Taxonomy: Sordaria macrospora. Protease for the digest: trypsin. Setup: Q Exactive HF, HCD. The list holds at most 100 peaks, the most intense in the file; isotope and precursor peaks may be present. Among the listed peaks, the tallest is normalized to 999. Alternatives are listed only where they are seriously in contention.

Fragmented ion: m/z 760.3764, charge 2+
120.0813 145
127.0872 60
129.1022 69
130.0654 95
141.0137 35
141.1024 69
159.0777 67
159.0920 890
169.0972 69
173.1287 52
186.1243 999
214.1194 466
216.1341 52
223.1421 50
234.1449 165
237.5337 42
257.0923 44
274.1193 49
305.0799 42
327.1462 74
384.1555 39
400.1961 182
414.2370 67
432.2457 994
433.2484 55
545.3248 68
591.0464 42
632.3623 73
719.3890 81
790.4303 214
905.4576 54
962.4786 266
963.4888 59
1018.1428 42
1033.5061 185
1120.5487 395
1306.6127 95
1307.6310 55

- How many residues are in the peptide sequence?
  Residue count: 15.

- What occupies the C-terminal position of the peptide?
  Lysine [K].

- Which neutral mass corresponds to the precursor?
  M = (m/z − 1.00728) × 2 = 1518.738 Da.

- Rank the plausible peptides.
  NVWSAGDASSLPTSK (confident)

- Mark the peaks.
    129.1022 y1-H2O
  159.0777 internal SA
  159.0920 W immonium
  186.1243 a2
  214.1194 b2
  216.1341 y2-H2O
  234.1449 y2
  274.1193 internal WS
  400.1961 b3
  414.2370 y4-H2O
  432.2457 y4
  433.2484 y4 iso1
  545.3248 y5
  632.3623 y6
  719.3890 y7
  790.4303 y8
  905.4576 y9
  962.4786 y10
  963.4888 y10 iso1
  1033.5061 y11
  1120.5487 y12
  1306.6127 y13

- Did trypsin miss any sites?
  Missed sites: 0.

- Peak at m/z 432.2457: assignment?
  The signal at m/z 432.2457 is annotated y4: the last 4 residues (PTSK), charge 1+.